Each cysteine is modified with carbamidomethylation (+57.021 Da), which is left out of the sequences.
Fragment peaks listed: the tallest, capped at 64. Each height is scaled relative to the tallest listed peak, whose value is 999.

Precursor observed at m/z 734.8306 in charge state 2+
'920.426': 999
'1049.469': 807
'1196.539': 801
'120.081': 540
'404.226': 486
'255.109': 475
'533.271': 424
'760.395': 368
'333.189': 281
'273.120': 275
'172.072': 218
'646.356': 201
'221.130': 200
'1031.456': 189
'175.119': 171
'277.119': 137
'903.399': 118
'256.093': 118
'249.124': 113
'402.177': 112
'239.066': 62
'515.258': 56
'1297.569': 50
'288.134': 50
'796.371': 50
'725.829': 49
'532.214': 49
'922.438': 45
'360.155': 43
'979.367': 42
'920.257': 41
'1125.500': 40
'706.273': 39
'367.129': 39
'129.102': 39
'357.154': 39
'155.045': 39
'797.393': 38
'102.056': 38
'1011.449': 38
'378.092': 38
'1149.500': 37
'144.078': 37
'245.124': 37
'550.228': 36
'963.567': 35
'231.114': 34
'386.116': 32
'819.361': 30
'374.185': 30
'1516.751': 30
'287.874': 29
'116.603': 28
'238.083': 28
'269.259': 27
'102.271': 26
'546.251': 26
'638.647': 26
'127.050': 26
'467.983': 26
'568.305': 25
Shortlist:
1. NGTFECNLEAGTR	0.99
Modified residues: only the fixed ones | Chemical formula: C59H93N19O23S | Precursor mass error: +3.7 ppm | Share of listed intensity explained: 86% | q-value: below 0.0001 | Protein match: L-threonine 3-dehydrogenase, mitochondrial (Tdh, Q8K3F7) | Protein positions: 250-262 | Species: Mus musculus | Precursor neutral mass: 1467.647 Da | Order not shown by the fragments: N1-G2, G11-T12
Interpreted peaks: y1 +R = 175.119, y3 +GT = 333.189, y4 +A = 404.226, y5 +E = 533.271, y6 +L = 646.356, y7 +N = 760.395, y8 +C = 920.426, y9 +E = 1049.469, y10 +F = 1196.539, b2 +NG = 172.072, b3 +T = 273.120, y5-H2O = 515.258, y8-NH3 = 903.399, y9-H2O = 1031.456, b2-NH3 = 155.045, b3-H2O = 255.109, b3-NH3 = 256.093, b4-H2O = 402.177, a2 = 144.078, a3 = 245.124, parent-H2O²⁺ = 725.829, internal-TF-CO = 221.130, internal-TF-H2O = 231.114, internal-TF = 249.124, internal-FE = 277.119, Imm-E = 102.056, Imm-F = 120.081

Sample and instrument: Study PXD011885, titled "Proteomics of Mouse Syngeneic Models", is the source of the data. Species sampled: Mus musculus. Proteins were digested with trypsin. Spectra were recorded on Q Exactive using HCD fragmentation.